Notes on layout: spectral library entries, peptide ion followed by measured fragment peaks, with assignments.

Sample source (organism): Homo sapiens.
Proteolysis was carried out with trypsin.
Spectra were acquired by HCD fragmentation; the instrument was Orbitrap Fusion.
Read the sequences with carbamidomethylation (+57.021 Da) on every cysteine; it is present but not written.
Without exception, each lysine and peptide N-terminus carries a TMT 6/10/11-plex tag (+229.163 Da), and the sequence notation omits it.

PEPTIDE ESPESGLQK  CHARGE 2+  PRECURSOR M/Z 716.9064
110.07 [43]
141.74 [33]
141.85 [28]
142.08 [29]
173.15 [54]
173.45 [226]
173.46 [86]
175.12 [30]
176.16 [52]
179.22 [30]
179.35 [29]
188.16 [38]
230.17 [687] intact tag
248.18 [124]
289.16 [42]
330.27 [33]
331.22 [148] a1
359.21 [509] b1
376.28 [452] y1
382.57 [39]
416.23 [42]
418.25 [144] a2
446.24 [452] b2
504.33 [191] y2
537.81 [37] y8²⁺
573.35 [40]
617.42 [64] y3
626.34 [35]
644.35 [48] a4
657.40 [37]
672.34 [186] b4
674.44 [138] y4
683.85 [37]
684.35 [80]
684.85 [491]
694.40 [34]
701.90 [106]
707.90 [268] p-H2O²⁺
708.40 [332] p-NH3²⁺
709.39 [84]
756.45 [52]
759.37 [113] b5
761.47 [295] y5
816.39 [123] b6
890.52 [76] y6
901.48 [71] a7
909.36 [34]
919.48 [35]
929.48 [173] b7
987.57 [720] y7
991.56 [41]
1029.54 [32] a8
1057.53 [167] b8
1074.60 [443] y8
1076.55 [90]
1203.64 [215]
1210.56 [33]
1213.56 [31]
1257.67 [73]
1259.67 [116]
1274.68 [380]
1275.68 [768]
1277.69 [980]
1278.69 [999]
Est. probability: 0.99

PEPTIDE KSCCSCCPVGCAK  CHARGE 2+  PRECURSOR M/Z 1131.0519
125.67 [360]
125.68 [150]
125.73 [321]
125.73 [130]
125.78 [213]
125.79 [89]
149.52 [99]
149.52 [127]
149.53 [157]
149.53 [247]
149.54 [258]
149.55 [853]
149.55 [347]
149.56 [333]
149.57 [191]
149.57 [114]
149.58 [92]
149.59 [95]
173.45 [368]
173.46 [139]
175.12 [111]
176.16 [111]
230.17 [986] intact tag
376.28 [462] y1
447.31 [382] y2
559.43 [118] a1
587.43 [510] b1
590.36 [487]
607.34 [220] y3
624.32 [110]
664.37 [999] y4
674.46 [118] b2
687.32 [97]
701.31 [108] b7²⁺
701.81 [121] b7²⁺ iso1
799.37 [109] b9²⁺
834.49 [97] b3
860.48 [858] y6
862.39 [92]
903.51 [93]
908.40 [95]
1020.52 [298] y7
1051.99 [155]
1081.55 [158] b5
1085.55 [315]
1116.55 [89]
1122.04 [303] p-H2O²⁺
1180.55 [138] y8
1241.58 [170] b6
1267.58 [179] y9
1310.61 [191]
1373.62 [230]
1401.59 [323]
1402.62 [161]
1427.60 [118] y10
1569.73 [195] a9
1587.63 [113] y11
1597.74 [370] b9
1654.75 [155] b10
1674.68 [343] y12
1786.78 [93] a11
1814.79 [131] b11
1885.82 [159] b12
1929.70 [116]
Est. probability: 0.99

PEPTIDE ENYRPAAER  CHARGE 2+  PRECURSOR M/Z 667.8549
112.09 [13] imm R-NH3
157.11 [13] y1-H2O
158.09 [13] y1-NH3
173.46 [58]
175.12 [271] y1
230.17 [37] intact tag
269.12 [13]
359.03 [27]
359.21 [39] b1
375.20 [12] y3
396.71 [15] b4²⁺
436.73 [11] b5-NH3²⁺
473.25 [22] b2
480.24 [15] y8-NH3²⁺
488.75 [74] y8²⁺
525.28 [18] y5-H2O
526.26 [11] y5-NH3
543.29 [96] y5
566.80 [35]
580.80 [89] b8²⁺
581.78 [28]
589.30 [41]
589.80 [405]
590.80 [29]
608.33 [11] a3
629.33 [13]
636.33 [12] b3
637.34 [14]
637.84 [261]
638.83 [24]
645.35 [12]
645.85 [19]
646.34 [13]
646.84 [139]
650.34 [18]
650.83 [48]
658.85 [194] p-H2O²⁺
659.34 [999] p-NH3²⁺
750.40 [40]
775.39 [53] b4-NH3
792.42 [53] b4
845.43 [12] y7-NH3
862.45 [13] y7
943.48 [16] b6-NH3
959.47 [21] y8-NH3
976.49 [27] y8
1014.52 [17] b7-NH3
1021.48 [12]
1022.48 [13]
1024.48 [18]
1031.55 [19] b7
1088.52 [10]
1116.57 [12]
1117.55 [14]
1118.55 [16]
1120.55 [16]
1132.59 [84] a8
1143.56 [25] b8-NH3
1159.56 [20]
1160.59 [199] b8
1162.56 [47]
1176.58 [22]
1177.58 [35]
1178.59 [95]
Est. probability: 0.99